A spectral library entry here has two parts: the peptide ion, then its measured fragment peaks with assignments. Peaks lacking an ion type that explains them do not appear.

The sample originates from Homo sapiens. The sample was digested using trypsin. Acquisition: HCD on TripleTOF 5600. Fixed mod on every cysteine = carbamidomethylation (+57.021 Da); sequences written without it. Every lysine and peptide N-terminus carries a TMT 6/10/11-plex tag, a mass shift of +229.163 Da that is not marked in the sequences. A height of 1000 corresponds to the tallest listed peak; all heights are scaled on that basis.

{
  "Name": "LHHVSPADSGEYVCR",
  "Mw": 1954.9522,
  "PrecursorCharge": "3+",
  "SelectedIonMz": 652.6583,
  "mz_array": [110.07,112.09,133.04,136.08,141.10,145.06,158.09,169.10,175.12,187.07,209.14,230.17,237.13,274.10,284.12,309.19,315.26,318.12,335.15,343.26,350.14,371.16,389.13,393.24,437.17,452.32,480.31,486.29,589.38,597.28,617.37,716.44,783.34,870.38,985.40,1056.45,1153.49,1240.54],
  "intensity_array": [964,23,45,122,64,32,42,54,249,24,30,670,25,89,115,151,182,122,41,456,47,51,34,33,33,226,1000,37,108,104,156,37,53,230,50,85,83,68],
  "ion": ["H immonium","R-NH3 immonium","C(cam) immonium","Y immonium","internal PA-CO","internal SG","y1-NH3","internal PA","y1","internal AD","internal HV-CO","tag ion","internal HV","internal ADS","internal PAD","b3++","a1","y2-NH3","y2","b1","internal GEY","internal SPAD","internal DSGE","b5-H2O++","internal SGEY","a2","b2","b7++","a3","y4","b3","b4","y6","y7","y8","y9","y10","y11"]
}
Probability: 99%

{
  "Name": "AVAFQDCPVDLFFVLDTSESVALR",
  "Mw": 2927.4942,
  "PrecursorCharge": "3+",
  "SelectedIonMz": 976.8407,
  "mz_array": [120.08,133.04,157.13,158.09,169.13,175.12,185.13,197.13,199.07,201.12,217.08,219.15,229.12,230.17,244.09,247.14,258.14,267.15,271.18,273.21,276.06,276.14,286.10,288.20,295.14,301.21,304.11,312.16,342.21,359.24,372.28,391.16,400.28,425.24,471.31,472.19,545.34,590.39,618.38,674.39,718.45,746.44,761.42,844.46,861.47,959.48,993.51,1004.47,1021.50,1090.58,1189.64,1217.63,1332.65,1336.71,1483.79],
  "intensity_array": [600,121,44,64,333,419,61,142,45,72,77,101,94,580,115,55,50,89,68,57,56,41,99,63,72,253,41,1000,69,126,106,73,385,62,767,118,197,53,613,48,58,328,117,82,797,100,249,56,786,233,154,59,155,159,56],
  "ion": ["F immonium","C(cam) immonium","internal AL-CO","y1-NH3","internal PV-CO","y1","internal AL","internal PV","internal DT-H2O","internal DL-CO","internal DT","internal FV-CO","internal DL","tag ion","internal QD","internal FV","internal SVA","internal FF-CO","y2-NH3","a1","internal DC","internal FQ","internal DTS-H2O","y2","internal FF","b1","internal DTS","internal PVD","y3-NH3","y3","a2","internal FQD","b2","internal PVDL","b3","internal DCPV","y5","a4","b4","y6","a5","b5","y7","y8-H2O","b6","y9-H2O","a7","b7-NH3","b7","y10","y11","b9","b10","y12","y13"]
}
Probability: 99%